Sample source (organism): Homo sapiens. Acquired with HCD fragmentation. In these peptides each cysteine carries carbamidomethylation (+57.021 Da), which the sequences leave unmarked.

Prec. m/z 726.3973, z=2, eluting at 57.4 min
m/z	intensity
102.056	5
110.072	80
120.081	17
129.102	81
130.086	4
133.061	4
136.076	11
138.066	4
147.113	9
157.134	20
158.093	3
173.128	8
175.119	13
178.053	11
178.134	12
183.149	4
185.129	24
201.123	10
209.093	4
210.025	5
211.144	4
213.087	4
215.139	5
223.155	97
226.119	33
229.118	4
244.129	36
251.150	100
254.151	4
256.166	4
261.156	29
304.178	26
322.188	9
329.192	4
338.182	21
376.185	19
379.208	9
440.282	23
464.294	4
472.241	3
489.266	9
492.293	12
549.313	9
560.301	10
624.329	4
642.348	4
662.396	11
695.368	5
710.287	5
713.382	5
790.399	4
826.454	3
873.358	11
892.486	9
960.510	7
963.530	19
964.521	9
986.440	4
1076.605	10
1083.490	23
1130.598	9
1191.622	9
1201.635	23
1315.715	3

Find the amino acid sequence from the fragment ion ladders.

The neutral mass is 1450.780 Da for the 2+ precursor at m/z 726.3973.

y series | from C-terminus | start H2O + H+ (19.018):
y1 133.061: +114.043 = N
y2 261.156: +128.095 = K
y3 376.185: +115.029 = D
y4 489.266: +113.081 = L/I
y5 560.301: +71.035 = A
y7 790.399: +230.098 = possibly E + T, or M + V (order not shown)
y9 960.510: +170.111 = possibly A + V, or G + L/I (order not shown)
y11 1130.598: +170.088 = possibly A + V, or G + L/I (order not shown)
y12 1201.635: +71.037 = A
The gap from the last y ion to the whole peptide (MH+) is 250.15, which corresponds to possibly H + L/I (order not shown)

Reading the b ions from the N-terminus, with a proton (1.007) as the start:
b2 251.150: +250.143 = possibly H + L/I (order not shown)
b3 322.188: +71.038 = A
b4 379.208: +57.020 = G
b5 492.293: +113.085 = L/I
b6 549.313: +57.020 = G
b7 662.396: +113.083 = L/I
b9 892.486: +230.090 = possibly E + T, or M + V (order not shown)
b10 963.530: +71.044 = A
b11 1076.605: +113.075 = L/I
b12 1191.622: +115.017 = D
From the last b ion up to MH+ less water: 242.15 = possibly K + N (order not shown)

These singly charged ions give only part of the sequence: <250.143>AGLGL<230.090>ALDKN. Leu and Ile weigh the same, so both are written L.

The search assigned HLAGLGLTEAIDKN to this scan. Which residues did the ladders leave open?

HL weighs 250.143, for the gap of 250.143.
TE weighs 230.090, for the gap of 230.090.
Peptide mass: 1450.778 Da (calculated).

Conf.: almost certain
Marked peaks:
133.061	y1
261.156	y2
376.185	y3
489.266	y4
560.301	y5
790.399	y7
960.510	y9
1130.598	y11
1201.635	y12
251.150	b2
322.188	b3
379.208	b4
492.293	b5
549.313	b6
662.396	b7
892.486	b9
963.530	b10
1076.605	b11
1191.622	b12
244.129	y2-NH3
472.241	y4-NH3
304.178	b3-H2O
223.155	a2
464.294	a5
157.134	internal-LA-CO
185.129	internal-LA
201.123	internal-ID-CO
215.139	internal-LT
229.118	internal-ID
102.056	immonium E
110.072	immonium H